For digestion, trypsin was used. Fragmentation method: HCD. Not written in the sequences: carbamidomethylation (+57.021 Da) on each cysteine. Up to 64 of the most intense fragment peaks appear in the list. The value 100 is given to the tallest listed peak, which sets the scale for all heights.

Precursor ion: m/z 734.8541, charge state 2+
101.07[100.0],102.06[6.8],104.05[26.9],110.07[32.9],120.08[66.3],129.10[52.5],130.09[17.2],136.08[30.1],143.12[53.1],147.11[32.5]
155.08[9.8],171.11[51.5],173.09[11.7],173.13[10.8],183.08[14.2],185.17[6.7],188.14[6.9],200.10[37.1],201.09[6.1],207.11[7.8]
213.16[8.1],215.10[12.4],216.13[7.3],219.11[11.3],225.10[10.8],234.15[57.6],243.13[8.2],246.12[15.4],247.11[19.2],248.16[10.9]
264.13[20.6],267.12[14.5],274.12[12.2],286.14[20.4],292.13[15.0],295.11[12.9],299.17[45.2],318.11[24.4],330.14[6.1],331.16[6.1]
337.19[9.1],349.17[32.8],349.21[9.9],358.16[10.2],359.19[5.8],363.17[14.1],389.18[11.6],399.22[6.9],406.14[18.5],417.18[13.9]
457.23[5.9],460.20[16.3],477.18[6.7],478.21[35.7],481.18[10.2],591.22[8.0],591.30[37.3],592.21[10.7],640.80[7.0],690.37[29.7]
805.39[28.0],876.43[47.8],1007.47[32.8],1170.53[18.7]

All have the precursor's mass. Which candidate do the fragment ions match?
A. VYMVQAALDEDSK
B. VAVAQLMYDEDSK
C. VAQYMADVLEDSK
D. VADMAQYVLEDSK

Option C.

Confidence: 99%
Annotation:
101.07 imm(Q)
234.15 y2
143.12 a2
129.10 y1-H2O
171.11 b2
876.43 y8
299.17 b3
591.30 y5
200.10 int. AQ
478.21 y4
349.17 y3
1007.47 y9
147.11 y1
136.08 imm(Y)
690.37 y6
805.39 y7
104.05 imm(M)
318.11 int. MAD
264.13 int. QY-CO
286.14 int. ADV
1170.53 y10
130.09 y1-NH3
460.20 y4-H2O
292.13 int. QY
267.12 int. YM-CO
363.17 int. AQY
417.18 int. MADV
295.11 int. YM
215.10 int. DV
358.16 int. LED
481.18 int. YMAD
243.13 int. LE
213.16 int. VL
216.13 y2-H2O
640.80 y11-H2O²⁺
399.22 int. ADVL
102.06 imm(E)
185.17 int. VL-CO
331.16 y3-H2O
457.23 int. DVLE